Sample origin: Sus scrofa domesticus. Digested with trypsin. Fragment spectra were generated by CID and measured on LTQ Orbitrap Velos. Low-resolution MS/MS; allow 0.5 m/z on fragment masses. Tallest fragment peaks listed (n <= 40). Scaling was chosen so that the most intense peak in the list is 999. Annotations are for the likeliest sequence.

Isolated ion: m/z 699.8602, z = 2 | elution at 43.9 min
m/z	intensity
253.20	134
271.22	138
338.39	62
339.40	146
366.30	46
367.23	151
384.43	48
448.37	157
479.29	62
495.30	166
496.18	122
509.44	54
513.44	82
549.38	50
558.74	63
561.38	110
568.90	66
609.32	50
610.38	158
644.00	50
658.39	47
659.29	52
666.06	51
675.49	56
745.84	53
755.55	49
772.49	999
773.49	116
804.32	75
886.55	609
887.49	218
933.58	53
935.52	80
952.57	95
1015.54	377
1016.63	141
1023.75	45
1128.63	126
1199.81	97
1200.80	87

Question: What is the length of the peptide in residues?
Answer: 12 amino acid residues.

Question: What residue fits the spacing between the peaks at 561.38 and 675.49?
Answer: The peaks are 114.11 apart, matching asparagine (N) with residue mass 114.04.

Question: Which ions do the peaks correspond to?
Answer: {"448.37": "y3", "561.38": "y4", "675.49": "y5", "772.49": "y6", "886.55": "y7", "1015.54": "y8", "1128.63": "y9", "1199.81": "y10", "271.22": "b3", "384.43": "b4", "513.44": "b5", "658.39": "y5-NH3", "755.55": "y6-NH3", "253.20": "b3-H2O", "366.30": "b4-H2O", "367.23": "b4-NH3", "495.30": "b5-H2O", "609.32": "b6-H2O", "610.38": "b6-NH3", "933.58": "b9-H2O", "773.49": "y6 13C", "887.49": "y7 13C", "1016.63": "y8 13C", "1200.80": "y10 13C"}

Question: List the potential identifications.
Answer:
1. QAAIENPNLC[Carbamidomethyl]LR (0.99)